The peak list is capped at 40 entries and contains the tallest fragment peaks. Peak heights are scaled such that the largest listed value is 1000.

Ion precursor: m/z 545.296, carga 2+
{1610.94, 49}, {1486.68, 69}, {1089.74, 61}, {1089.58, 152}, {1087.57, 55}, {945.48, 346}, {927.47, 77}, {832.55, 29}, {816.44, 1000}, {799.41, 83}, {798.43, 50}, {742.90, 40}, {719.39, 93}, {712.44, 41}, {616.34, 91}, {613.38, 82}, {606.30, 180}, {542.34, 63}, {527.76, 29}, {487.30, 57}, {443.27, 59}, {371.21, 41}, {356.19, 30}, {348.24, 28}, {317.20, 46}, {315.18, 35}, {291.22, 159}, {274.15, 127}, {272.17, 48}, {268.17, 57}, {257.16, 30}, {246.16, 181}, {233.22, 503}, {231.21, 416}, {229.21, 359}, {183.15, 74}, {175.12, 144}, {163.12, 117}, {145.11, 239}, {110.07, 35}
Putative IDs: {"[iTRAQ4plex]-EPIGMSGVR": "firm"}
Mods: an iTRAQ 4-plex tag on the N-terminus | Elemental formula: C43[13C]3H80N13[15N]O14S | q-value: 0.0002 | Observed mass: 1088.577 Da | Stretches of unproven order: G4-V8
Marked peaks: 175.12 (y1); 606.30 (y6); 719.39 (y7); 816.44 (y8); 274.15 (b1); 371.21 (b2); 257.16 (y2-NH3); 798.43 (y8-H2O); 799.41 (y8-NH3); 246.16 (a1); 1089.58 (p); 268.17 (internal-PIG); 145.11 (cleaved tag)

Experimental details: Material from Neisseria gonorrhoeae was analysed. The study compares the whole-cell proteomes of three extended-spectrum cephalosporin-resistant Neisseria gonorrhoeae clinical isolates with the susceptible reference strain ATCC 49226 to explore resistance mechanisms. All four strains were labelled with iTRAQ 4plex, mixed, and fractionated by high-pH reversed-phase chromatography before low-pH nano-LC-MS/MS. Recorded for this sample: material: cells; medium: GC agar; time: 20 h growth; extract: whole-cell lysate, tryptic peptides; itraq channels: reference strain ATCC 49226 (114) and three cephalosporin-resistant clinical isolates (115, 116, 117). Digestion protease: trypsin. Acquisition was done on Q Exactive.